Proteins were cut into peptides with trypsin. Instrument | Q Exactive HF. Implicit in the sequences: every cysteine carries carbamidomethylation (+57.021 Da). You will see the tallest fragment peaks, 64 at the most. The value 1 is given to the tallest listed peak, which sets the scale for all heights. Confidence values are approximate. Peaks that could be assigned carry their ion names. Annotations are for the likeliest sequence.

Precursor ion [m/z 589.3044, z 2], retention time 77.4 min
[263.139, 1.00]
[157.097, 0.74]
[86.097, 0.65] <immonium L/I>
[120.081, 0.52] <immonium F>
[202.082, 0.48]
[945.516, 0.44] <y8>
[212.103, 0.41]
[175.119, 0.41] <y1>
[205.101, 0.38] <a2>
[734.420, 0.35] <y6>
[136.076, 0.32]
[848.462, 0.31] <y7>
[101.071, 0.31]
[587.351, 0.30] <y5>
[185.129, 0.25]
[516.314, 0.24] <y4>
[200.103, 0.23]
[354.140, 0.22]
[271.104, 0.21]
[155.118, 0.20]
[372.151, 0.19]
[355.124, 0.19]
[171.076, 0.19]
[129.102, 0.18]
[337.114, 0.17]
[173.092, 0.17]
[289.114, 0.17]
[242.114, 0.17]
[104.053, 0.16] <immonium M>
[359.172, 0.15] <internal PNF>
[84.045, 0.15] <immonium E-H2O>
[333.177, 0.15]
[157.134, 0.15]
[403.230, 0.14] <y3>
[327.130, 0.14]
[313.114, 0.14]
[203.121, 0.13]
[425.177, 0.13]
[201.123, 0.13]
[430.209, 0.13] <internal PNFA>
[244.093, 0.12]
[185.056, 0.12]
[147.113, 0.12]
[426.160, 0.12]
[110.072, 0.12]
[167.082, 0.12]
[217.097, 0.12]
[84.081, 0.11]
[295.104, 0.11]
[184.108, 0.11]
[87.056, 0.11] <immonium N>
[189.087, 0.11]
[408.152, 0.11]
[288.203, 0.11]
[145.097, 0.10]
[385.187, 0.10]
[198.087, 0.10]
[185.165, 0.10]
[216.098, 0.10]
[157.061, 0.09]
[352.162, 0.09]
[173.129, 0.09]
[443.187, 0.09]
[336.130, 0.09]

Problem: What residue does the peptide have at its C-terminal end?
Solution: It is arginine (R).

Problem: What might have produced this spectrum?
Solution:
  TMPNFAIVER (confident)

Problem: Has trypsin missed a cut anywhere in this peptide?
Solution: It has none.

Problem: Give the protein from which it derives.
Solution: nitrate reductase (quinone) (narG, A0A380DRZ8), residues 903 to 912; number of other genes with the same peptide: 13.

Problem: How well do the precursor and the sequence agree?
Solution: m/z (calc) = 589.3053; error = -1.6 ppm.